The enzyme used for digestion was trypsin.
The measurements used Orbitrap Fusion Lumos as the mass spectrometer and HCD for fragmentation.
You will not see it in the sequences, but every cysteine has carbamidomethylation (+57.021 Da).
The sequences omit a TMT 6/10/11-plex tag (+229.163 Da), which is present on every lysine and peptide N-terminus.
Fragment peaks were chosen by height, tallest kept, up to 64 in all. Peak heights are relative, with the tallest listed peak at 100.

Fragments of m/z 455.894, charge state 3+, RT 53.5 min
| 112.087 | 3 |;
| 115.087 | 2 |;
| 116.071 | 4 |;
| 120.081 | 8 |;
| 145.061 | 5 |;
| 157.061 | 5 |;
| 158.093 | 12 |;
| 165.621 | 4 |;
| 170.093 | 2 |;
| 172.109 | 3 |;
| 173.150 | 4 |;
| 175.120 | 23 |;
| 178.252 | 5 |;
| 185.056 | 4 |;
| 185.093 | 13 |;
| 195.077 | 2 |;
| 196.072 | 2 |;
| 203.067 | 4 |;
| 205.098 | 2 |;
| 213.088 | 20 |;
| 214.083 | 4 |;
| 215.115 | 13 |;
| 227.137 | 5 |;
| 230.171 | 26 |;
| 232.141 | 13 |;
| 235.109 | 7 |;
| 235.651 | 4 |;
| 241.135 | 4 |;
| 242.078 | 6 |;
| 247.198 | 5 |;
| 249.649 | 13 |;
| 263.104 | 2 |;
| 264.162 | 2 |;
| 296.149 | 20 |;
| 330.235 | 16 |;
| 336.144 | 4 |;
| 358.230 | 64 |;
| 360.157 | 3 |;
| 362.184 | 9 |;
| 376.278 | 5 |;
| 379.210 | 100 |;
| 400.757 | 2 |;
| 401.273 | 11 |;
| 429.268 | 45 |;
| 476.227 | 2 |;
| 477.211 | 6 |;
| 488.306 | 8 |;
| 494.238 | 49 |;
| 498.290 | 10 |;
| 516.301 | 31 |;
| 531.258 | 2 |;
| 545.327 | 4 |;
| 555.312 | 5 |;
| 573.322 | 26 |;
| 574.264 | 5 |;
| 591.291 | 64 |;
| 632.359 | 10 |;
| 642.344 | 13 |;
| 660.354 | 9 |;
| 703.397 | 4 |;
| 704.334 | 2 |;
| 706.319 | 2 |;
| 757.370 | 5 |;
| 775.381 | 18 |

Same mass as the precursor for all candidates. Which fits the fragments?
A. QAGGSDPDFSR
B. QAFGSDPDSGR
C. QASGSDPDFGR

The answer is C. Looking at matched b and y ions, we get 3 for A, 5 for B and 13 for C.

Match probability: 99%
Peak identities:
112.087 imm. R-NH3
120.081 imm. F
145.061 int. SG
158.093 y1-NH3
175.120 y1
185.056 int. SD-H2O
185.093 int. DP-CO
203.067 int. SD
205.098 int. FG
213.088 int. DP
215.115 y2-NH3
230.171 intact tag
232.141 y2
235.109 int. DF-CO
263.104 int. DF
296.149 y5^2
330.235 a1
358.230 b1
360.157 int. PDF
362.184 y3-NH3
379.210 y3
401.273 a2
429.268 b2
476.227 y4-H2O
477.211 y4-NH3
488.306 a3
494.238 y4
498.290 b3-H2O
516.301 b3
545.327 a4
555.312 b4-H2O
573.322 b4
574.264 y5-NH3
591.291 y5
632.359 a5
642.344 b5-H2O
660.354 b5
706.319 y6
757.370 b6-H2O
775.381 b6